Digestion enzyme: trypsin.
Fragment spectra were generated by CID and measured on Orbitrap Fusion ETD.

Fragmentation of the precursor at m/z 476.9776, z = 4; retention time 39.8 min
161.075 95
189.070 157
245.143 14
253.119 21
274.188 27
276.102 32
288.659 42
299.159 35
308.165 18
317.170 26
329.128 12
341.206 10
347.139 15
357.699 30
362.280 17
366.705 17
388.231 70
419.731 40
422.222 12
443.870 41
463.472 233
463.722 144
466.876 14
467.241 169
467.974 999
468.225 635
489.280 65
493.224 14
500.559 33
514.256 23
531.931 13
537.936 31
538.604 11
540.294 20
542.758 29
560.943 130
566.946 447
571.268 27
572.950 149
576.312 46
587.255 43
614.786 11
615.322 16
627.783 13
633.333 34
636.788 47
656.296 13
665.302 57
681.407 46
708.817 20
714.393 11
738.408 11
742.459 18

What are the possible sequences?
GMSADFQHAVEVGSTNVR - secure

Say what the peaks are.
161.08	a2
189.07	b2
245.14	y4^2
274.19	y2
276.10	b3
288.66	y5^2
308.17	y6-H2O^2
317.17	y6^2
329.13	b4-H2O
347.14	b4
357.70	y7-H2O^2
366.71	y7^2
388.23	y3
422.22	y8-H2O^2
489.28	y4
572.95	y16^3
576.31	y5
587.26	b11^2
615.32	y6-H2O
627.78	b12-H2O^2
633.33	y6
636.79	b12^2
656.30	b13-H2O^2
665.30	b13^2
708.82	b14^2
714.39	y7-H2O